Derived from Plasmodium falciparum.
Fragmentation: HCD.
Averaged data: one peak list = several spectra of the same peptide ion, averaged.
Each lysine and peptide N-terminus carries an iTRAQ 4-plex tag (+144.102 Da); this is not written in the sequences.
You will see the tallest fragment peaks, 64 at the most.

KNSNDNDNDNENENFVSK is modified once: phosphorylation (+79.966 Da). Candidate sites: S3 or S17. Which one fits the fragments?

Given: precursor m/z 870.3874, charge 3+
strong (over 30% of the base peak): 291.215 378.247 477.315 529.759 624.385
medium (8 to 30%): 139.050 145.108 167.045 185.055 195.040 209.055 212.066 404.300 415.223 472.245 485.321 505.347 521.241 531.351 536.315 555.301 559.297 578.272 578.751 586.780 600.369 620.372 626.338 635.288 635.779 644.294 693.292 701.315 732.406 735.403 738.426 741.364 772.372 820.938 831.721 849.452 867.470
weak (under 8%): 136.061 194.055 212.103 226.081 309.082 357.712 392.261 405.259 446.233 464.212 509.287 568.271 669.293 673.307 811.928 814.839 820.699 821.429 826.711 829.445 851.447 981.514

Modified at S3: KNS[Phospho]NDNDNDNENENFVSK. On the basis of y2 at 378.247, y3 at 477.315 and y4 at 624.385, the site that fits is S3, not S17.

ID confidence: almost certain
Identified fragments: 145.108 -> whole tag | 291.215 -> y1 | 357.712 -> b4-H3PO4++ | 378.247 -> y2 | 415.223 -> b5-H3PO4++ | 464.212 -> b5++ | 472.245 -> b6-H3PO4++ | 477.315 -> y3 | 521.241 -> b6++ | 529.759 -> b7-H3PO4++ | 531.351 -> b2 | 578.751 -> b7++ | 586.780 -> b8-H3PO4++ | 600.369 -> b3-H3PO4 | 624.385 -> y4 | 635.779 -> b8++ | 644.294 -> b9-H3PO4++ | 693.292 -> b9++ | 701.315 -> b10-H3PO4++ | 738.426 -> y5 | 814.839 -> b11++ | 829.445 -> b5-H3PO4 | 849.452 -> y6-H2O | 867.470 -> y6 | 981.514 -> y7